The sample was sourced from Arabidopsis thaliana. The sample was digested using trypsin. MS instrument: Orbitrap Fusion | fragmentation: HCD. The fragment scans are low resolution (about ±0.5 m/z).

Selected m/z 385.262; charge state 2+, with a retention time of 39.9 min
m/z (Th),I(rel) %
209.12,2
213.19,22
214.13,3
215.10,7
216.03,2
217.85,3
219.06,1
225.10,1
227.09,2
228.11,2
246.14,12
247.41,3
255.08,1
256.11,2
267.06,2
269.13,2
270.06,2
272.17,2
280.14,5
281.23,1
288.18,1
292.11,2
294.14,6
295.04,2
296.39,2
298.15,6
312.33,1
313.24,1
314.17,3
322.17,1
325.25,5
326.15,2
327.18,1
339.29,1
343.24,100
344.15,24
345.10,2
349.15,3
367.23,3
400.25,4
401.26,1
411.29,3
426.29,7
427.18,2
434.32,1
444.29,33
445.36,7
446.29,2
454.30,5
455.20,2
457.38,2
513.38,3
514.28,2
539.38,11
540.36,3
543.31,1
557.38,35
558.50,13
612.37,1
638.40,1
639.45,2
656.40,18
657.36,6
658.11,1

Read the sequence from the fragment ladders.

A neutral mass of 768.509 Da follows from the precursor at m/z 385.262 with charge 2+.

y series | from C-terminus | start H2O + H+ (19.018):
y2 246.14: +227.12 = a gap that may be A + R, or K/Q + V, or L/I + N (this step gives no order)
y3 343.24: +97.10 = P
y4 444.29: +101.05 = T
y5 557.38: +113.09 = L/I
y6 656.40: +99.02 = V
From the final y ion to the full peptide (MH+): 113.12 = L/I

Partial sequence: LVLTP{227.12}. L = Leu or Ile.

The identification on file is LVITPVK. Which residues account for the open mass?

227.12: VK, 227.163 by calculation
The peptide's calculated mass is 768.511 Da.

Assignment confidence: 99%
Explained peaks: 213.19 (b2) | 246.14 (y2) | 325.25 (y3-18) | 343.24 (y3) | 426.29 (y4-18) | 427.18 (y4-18 M+1) | 444.29 (y4) | 445.36 (y4 M+1) | 539.38 (y5-18) | 557.38 (y5) | 558.50 (y5 M+1) | 656.40 (y6) | 657.36 (y6 M+1)